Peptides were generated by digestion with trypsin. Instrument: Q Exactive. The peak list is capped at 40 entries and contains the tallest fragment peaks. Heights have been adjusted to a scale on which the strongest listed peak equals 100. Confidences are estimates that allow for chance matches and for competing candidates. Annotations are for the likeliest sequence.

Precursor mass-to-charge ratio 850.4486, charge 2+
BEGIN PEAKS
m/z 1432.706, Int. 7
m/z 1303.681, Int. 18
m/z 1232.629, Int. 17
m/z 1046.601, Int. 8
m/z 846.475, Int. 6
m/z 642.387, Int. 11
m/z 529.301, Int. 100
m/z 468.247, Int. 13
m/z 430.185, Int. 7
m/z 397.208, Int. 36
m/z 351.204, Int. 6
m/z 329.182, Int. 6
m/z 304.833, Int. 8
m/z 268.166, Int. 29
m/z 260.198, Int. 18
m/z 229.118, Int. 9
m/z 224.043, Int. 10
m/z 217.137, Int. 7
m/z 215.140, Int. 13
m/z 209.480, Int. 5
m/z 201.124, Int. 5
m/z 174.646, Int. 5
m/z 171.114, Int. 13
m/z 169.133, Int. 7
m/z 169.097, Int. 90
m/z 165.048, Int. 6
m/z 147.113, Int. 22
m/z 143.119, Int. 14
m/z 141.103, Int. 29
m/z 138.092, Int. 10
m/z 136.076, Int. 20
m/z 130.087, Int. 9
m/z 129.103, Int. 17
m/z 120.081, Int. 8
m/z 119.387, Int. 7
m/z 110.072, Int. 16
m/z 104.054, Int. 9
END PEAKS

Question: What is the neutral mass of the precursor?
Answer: The value is 1698.883 Da, the product of (m/z − 1.00728) and 2.

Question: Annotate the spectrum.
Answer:
- y_5, 529.301
- b_2, 169.097
- b_4, 397.208
- a_2, 141.103
- b_3, 268.166
- y_1, 147.113
- y_13, 1303.681
- y_2, 260.198
- y_1-H2O, 129.103
- int AV-CO, 143.119
- b_5, 468.247
- int AV, 171.114
- y_6, 642.387
- int VE, 229.118
- y_1-NH3, 130.087
- y_10, 1046.601
- imm(F), 120.081
- y_8, 846.475
- int SL, 201.124

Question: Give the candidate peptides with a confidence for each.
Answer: PAVEAGESLGFLPGDLK
P(correct): 99%

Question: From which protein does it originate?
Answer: PhoH-like protein (phoH, P46343), residues 168 to 184.

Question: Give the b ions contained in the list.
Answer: b2, b3, b4 and b5.

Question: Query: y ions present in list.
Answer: y1, y2, y5, y6, y8, y10 and y13.

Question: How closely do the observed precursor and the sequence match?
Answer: The calculated value is m/z 850.4487, and the resulting error is -0.1 ppm.